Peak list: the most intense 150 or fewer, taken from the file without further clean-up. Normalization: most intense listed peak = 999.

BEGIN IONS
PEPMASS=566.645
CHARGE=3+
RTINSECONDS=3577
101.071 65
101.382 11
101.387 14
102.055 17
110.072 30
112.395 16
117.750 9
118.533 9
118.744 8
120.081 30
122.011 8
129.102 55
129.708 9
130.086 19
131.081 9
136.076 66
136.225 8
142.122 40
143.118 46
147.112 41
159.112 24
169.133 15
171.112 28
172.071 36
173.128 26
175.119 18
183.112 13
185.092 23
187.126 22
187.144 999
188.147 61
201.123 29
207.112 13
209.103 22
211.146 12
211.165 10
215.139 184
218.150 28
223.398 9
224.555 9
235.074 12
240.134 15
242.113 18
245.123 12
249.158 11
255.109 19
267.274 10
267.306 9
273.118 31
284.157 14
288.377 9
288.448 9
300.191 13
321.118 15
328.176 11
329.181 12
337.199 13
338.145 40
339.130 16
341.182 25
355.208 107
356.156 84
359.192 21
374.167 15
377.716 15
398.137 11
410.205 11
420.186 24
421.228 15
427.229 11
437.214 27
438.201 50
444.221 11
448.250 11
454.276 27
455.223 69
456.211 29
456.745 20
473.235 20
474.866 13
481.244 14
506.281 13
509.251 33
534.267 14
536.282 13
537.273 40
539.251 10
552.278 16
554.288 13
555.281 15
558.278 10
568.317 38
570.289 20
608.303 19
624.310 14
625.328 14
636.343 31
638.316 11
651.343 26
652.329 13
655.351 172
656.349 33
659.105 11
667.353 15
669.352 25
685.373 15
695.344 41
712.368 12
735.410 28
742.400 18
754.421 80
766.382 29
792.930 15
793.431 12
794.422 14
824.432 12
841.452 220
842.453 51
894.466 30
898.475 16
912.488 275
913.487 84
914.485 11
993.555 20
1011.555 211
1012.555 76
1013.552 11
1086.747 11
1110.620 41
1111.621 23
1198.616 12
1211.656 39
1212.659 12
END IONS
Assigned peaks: y1 (147.112), y2 (218.150), y3 (355.208), y4 (454.276), y5 (568.317), y6 (655.351), y6++ (328.176), y7 (754.421), y7++ (377.716), y8 (841.452), y8++ (421.228), y9 (912.488), y9++ (456.745), y10 (1011.555), y10++ (506.281), y11 (1110.620), y14++ (685.373), y15++ (742.400), b2 (215.139), b3 (329.181), y1-H2O (129.102), y1-NH3 (130.086), y2-NH3 (201.123), y3-H2O (337.199), b6-H2O (570.289), b7-H2O (669.352), a2 (187.144), internal VA-CO (143.118), internal VA (171.112), internal NG (172.071), internal HA (209.103), internal NGT-H2O (255.109), internal NGT (273.118), internal TVV (300.191), internal GTTV (359.192), internal NGTT (374.167), immonium H (110.072), a2 13C (188.147), y6 13C (656.349), y8 13C (842.453), y9 13C (913.487), y9 13C2 (914.485), y10 13C (1012.555), y10 13C2 (1013.552), y11 13C (1111.621)
Best candidate: TINGTTVVASVSNVHAK, high
Mods: none; Monoisotopic mass: 1696.9108 Da; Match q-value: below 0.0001; Protein: Uncharacterized protein (AXG93_4225s1010, A0A176WRP2); Location: 130-146; Organism: Marchantia polymorpha; Observed mass: 1696.913 Da

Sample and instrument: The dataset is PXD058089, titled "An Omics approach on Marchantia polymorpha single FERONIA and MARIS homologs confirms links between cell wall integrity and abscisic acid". Sample species: Marchantia polymorpha. Sample details: run type: fraction series; material: thallus with rhizoids; pooled conditions: Tak-1, Tak-2, Mpfer-1, Mpmri-1; extract: strong cation exchange fractionation; fraction: SCX fraction 8. Enzymatic digestion was performed using trypsin. For these measurements the instrument was Q Exactive Plus and fragmentation was done by HCD.